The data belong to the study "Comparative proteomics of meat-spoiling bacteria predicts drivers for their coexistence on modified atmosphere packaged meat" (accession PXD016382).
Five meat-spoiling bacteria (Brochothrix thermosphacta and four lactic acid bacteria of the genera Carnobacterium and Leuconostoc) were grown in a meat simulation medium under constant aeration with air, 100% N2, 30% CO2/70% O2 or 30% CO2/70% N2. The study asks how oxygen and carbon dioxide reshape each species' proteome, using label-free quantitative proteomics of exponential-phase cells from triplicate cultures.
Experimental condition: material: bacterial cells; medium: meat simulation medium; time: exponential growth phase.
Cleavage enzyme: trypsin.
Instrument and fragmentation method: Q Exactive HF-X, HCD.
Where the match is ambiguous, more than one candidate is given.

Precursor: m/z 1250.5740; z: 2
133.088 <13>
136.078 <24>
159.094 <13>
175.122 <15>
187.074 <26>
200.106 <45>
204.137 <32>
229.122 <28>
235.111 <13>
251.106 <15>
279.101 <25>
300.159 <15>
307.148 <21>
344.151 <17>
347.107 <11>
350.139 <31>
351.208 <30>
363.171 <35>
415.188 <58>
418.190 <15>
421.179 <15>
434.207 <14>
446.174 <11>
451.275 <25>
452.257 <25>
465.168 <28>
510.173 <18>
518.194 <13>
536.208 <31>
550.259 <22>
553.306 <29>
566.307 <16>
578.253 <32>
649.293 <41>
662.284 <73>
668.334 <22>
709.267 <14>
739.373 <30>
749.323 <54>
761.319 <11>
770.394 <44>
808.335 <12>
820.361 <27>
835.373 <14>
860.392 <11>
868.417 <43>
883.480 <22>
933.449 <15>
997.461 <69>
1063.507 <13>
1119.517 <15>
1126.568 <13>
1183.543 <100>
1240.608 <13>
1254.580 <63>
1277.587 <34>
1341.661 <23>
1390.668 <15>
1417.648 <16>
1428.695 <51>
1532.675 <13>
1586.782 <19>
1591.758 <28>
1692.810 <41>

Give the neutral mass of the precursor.
In daltons, 2499.133, from (m/z − 1.00728) × 2.

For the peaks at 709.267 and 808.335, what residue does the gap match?
Gap: 99.068 | Match: valine (V) | Residue mass: 99.068

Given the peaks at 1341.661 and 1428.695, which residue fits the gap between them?
The match is serine (S): gap 87.034, residue mass 87.032.

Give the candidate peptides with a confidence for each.
1. AQYAC(cam)DVTYSTNNELGFDYLR 0.99

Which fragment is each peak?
[(136.078, "imm Y"), (175.122, "y1"), (200.106, "b2"), (300.159, "int. ELG"), (347.107, "int. AC(cam)D"), (363.171, "b3"), (434.207, "b4"), (446.174, "int. AC(cam)DV"), (451.275, "y3"), (510.173, "int. YAC(cam)D"), (709.267, "b6"), (770.394, "y6"), (808.335, "b7"), (883.480, "y7"), (1126.568, "y9"), (1240.608, "y10"), (1341.661, "y11"), (1428.695, "y12"), (1591.758, "y13"), (1692.810, "y14")]

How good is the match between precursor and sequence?
Taking 1250.5579 as the calculated m/z, the error equals +12.9 ppm.

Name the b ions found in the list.
b2, b3, b4, b6 and b7.

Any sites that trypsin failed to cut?
The peptide contains none.

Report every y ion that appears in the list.
y1, y3, y6, y7, y9, y10, y11, y12, y13 and y14.